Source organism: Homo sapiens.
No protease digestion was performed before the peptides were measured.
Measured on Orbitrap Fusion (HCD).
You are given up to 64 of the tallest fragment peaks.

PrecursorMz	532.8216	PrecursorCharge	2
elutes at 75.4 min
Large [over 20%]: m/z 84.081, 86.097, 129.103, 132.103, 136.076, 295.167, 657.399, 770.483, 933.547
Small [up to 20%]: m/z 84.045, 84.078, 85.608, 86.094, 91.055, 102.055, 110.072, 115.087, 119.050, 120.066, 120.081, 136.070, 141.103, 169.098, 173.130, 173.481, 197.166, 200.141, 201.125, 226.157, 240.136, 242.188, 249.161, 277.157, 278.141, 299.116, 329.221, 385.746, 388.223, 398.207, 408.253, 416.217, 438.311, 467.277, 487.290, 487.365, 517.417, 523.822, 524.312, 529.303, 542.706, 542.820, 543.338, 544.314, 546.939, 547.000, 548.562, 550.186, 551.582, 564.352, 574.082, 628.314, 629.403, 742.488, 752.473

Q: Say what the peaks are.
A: {"132.10": "y1", "295.17": "y2", "408.25": "y3", "242.19": "b2", "329.22": "b3", "487.29": "b5", "544.31": "b6", "657.40": "b7", "770.48": "b8", "385.75": "b8^2", "933.55": "b9", "467.28": "b9^2", "277.16": "y2-H2O", "752.47": "b8-H2O", "629.40": "a7", "742.49": "a8", "523.82": "precursor-H2O^2", "524.31": "precursor-NH3^2", "173.13": "LS-CO internal", "201.13": "LS internal", "84.08": "immonium K-NH3", "86.10": "immonium L/I", "136.08": "immonium Y"}

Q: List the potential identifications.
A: KLSSAGLIYL (99%)

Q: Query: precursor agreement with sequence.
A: Calc. m/z 532.8211, error +0.8 ppm.